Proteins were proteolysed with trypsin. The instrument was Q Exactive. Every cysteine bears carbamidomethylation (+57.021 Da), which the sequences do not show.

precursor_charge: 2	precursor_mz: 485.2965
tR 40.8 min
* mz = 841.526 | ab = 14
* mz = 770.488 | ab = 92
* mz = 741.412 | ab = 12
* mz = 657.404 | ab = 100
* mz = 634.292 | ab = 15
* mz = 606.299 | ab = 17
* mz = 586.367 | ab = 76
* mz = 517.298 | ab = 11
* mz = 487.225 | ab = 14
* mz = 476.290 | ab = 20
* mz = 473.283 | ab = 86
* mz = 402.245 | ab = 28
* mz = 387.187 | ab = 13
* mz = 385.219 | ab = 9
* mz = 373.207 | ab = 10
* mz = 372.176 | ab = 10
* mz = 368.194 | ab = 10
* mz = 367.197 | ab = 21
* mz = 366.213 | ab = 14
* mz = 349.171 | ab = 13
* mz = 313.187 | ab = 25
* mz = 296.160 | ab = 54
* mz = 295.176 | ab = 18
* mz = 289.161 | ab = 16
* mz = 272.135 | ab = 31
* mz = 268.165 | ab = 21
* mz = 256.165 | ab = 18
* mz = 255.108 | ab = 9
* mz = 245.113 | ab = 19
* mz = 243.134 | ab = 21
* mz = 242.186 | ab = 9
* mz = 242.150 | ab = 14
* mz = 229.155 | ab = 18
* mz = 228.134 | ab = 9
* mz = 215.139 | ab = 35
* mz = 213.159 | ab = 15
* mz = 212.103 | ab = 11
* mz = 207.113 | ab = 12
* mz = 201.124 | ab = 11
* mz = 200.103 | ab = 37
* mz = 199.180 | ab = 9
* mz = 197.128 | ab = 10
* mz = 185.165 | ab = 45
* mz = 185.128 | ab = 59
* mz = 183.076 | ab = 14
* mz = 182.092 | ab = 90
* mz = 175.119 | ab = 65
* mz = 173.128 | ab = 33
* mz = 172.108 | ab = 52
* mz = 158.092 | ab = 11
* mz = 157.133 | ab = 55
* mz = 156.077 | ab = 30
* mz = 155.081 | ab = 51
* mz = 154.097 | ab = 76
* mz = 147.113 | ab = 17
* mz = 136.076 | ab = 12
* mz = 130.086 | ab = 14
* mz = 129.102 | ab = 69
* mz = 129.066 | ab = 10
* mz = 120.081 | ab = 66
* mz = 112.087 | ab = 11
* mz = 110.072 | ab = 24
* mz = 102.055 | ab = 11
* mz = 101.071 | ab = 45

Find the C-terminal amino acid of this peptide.
Arginine, symbol R.

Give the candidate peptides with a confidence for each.
QALALAINR (prob. 99%)

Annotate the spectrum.
175.119 -> y1 | 289.161 -> y2 | 402.245 -> y3 | 473.283 -> y4 | 586.367 -> y5 | 657.404 -> y6 | 770.488 -> y7 | 841.526 -> y8 | 200.103 -> b2 | 313.187 -> b3 | 158.092 -> y1-NH3 | 272.135 -> y2-NH3 | 385.219 -> y3-NH3 | 182.092 -> b2-H2O | 183.076 -> b2-NH3 | 295.176 -> b3-H2O | 296.160 -> b3-NH3 | 366.213 -> b4-H2O | 367.197 -> b4-NH3 | 101.071 -> a1 | 172.108 -> a2 | 476.290 -> prec-H2O 2+ | 157.133 -> int AL-CO | 185.128 -> int AL | 228.134 -> int IN | 256.165 -> int ALA | 112.087 -> Imm-R-NH3

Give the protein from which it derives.
Periplasmic oligopeptide-binding (Synpcc7942_0821, Q31Q16), residues 296 to 304.

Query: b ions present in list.
b2 and b3.